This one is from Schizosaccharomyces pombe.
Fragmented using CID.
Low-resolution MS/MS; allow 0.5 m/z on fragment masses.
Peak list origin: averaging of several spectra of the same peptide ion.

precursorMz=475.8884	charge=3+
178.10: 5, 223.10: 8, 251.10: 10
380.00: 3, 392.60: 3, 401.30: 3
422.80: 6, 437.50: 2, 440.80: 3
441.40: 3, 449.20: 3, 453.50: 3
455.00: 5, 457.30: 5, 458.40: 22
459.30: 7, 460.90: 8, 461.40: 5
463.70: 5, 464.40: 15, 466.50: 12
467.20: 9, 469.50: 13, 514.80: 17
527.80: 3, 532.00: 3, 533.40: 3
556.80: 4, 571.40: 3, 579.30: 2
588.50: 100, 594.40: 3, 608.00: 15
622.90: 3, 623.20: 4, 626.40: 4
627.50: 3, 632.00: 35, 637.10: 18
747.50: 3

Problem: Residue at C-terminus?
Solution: K (lysine).

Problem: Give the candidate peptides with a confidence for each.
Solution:
1. YSFLASYHYM[Oxidation]K [99%]

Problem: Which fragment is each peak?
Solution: y9 2+ (588.50), y10 2+ (632.00), y7 2+ (458.40), y8 2+ (514.80), b2 (251.10), a2 (223.10), y6 2+ (422.80), y3 (457.30), y4 (594.40)

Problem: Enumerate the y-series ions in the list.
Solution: y3, y4, y6, y7, y8, y9 and y10.

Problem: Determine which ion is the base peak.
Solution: Ion y9 2+ is the peak at m/z 588.50: the last 9 residues (FLASYHYMK), charge 2+.

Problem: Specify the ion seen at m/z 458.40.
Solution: The identity of the m/z 458.40 peak is y7 2+: the last 7 residues (ASYHYMK), charge 2+.

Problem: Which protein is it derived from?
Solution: Uncharacterized protein ely5 (ely5, O94384), residues 191 to 201.